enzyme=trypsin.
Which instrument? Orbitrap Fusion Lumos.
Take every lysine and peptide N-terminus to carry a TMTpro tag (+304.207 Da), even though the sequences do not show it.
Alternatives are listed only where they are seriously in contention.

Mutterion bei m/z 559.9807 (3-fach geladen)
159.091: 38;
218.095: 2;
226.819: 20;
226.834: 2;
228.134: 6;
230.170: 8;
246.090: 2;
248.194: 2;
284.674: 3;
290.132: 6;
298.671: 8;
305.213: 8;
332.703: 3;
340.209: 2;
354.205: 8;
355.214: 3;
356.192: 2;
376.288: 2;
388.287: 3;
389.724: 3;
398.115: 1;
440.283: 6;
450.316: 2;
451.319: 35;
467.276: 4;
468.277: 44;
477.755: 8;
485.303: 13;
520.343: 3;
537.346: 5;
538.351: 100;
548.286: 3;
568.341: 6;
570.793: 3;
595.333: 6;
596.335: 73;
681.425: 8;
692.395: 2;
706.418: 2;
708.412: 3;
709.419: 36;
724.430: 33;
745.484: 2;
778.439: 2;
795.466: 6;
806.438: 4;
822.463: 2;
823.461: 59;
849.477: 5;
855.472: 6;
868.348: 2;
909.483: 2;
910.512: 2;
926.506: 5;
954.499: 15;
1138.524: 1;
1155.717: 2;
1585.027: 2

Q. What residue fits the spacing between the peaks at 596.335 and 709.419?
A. Measured gap 113.084 versus residue mass 113.084: a match to leucine or isoleucine (L/I).

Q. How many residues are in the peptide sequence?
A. Residue count: 8.

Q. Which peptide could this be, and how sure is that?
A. YQLNMWSK
P(correct): 0.99

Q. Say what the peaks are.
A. 538.351 y2, 596.335 b2, 823.461 b4, 468.277 b1, 159.091 imm. W, 709.419 b3, 451.319 y1, 724.430 y3, 954.499 b5, 305.213 whole tag, 354.205 y3-NH3++, 681.425 a3, 228.134 internal LN, 795.466 a4, 855.472 y4, 440.283 a1, 568.341 a2, 926.506 a5, 806.438 b4-NH3, 520.343 y2-H2O, 706.418 y3-H2O, 692.395 b3-NH3, 218.095 internal NM-CO, 246.090 internal NM, 356.192 internal QLN

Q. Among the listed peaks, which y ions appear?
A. y1, y2, y3 and y4.

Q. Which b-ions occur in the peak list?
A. b1, b2, b3, b4 and b5.